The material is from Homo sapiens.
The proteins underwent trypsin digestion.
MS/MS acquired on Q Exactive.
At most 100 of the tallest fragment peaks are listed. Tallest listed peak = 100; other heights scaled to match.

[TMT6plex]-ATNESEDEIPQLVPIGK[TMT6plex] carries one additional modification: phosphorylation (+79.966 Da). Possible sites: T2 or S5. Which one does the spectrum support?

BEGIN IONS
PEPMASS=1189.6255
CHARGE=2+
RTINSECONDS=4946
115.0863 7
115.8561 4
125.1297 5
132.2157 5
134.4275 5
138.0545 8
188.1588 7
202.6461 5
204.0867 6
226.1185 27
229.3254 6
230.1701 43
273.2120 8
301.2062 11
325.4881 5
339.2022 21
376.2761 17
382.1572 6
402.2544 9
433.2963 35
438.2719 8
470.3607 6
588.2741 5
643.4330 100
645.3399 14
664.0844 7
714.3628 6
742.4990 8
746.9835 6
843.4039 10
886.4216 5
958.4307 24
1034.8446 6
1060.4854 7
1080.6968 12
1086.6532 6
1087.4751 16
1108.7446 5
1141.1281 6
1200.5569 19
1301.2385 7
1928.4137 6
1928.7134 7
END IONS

The location is S5: [TMT6plex]-ATNES[Phospho]EDEIPQLVPIGK[TMT6plex]. A fit to b2 at 402.2544 and b4 at 645.3399 is obtained with S5 and not with T2.

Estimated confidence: very likely, 90%
Peak identities:
y4	643.4330
tag ion	230.1701
y2	433.2963
int(PQ)	226.1185
b7-H3PO4	958.4307
int(IPQ)	339.2022
b9-H3PO4	1200.5569
y1	376.2761
b8-H3PO4	1087.4751
b4	645.3399
y8	1080.6968
b1	301.2062
b6-H3PO4	843.4039
b2	402.2544
int(PQLV)	438.2719
y5	742.4990
a1	273.2120
b5-H3PO4	714.3628